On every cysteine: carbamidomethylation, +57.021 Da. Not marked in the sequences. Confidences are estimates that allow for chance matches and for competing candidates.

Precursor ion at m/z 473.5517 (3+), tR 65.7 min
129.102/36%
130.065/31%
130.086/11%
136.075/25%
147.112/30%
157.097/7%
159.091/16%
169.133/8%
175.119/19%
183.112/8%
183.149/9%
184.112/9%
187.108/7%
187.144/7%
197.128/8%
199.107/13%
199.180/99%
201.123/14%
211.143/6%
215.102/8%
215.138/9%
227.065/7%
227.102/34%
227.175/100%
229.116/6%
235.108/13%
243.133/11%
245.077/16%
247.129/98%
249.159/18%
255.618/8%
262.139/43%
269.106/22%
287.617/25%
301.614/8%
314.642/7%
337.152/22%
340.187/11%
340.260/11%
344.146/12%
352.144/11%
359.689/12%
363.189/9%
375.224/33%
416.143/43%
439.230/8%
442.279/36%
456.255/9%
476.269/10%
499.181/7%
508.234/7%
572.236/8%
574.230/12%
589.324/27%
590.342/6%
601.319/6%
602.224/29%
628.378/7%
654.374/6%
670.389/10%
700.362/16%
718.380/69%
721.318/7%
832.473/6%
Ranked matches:
1. MHM[Oxidation]WVEDVLDK (0.98)
PTMs: oxidation on M3 | Chemical formula: C62H95N15O19S2 | Theoretical neutral mass: 1417.6370 Da | Error: -2.6 ppm | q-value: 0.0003 | Species: Homo sapiens | Order taken from the database: M1-H2, D7-V8
Fragment annotation: 147.112 y1; 262.139 y2; 375.224 y3; 589.324 y5; 359.689 y6++; 269.106 b2; 416.143 b3; 602.224 b4; 301.614 b4++; 129.102 y1-H2O; 130.086 y1-NH3; 352.144 b3-CH4SO; 574.230 a4; 344.146 internal VED; 159.091 imm. W

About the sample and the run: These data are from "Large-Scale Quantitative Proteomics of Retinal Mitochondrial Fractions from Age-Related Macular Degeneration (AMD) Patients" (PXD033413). The sample analysed here came from Homo sapiens. Recorded for this sample: material: retinal pigment epithelium, organelle-enriched fraction; clinical group: early AMD (Minnesota Grading System stage 2). The protein sample was treated with trypsin for digestion. Spectra from Orbitrap Fusion Lumos.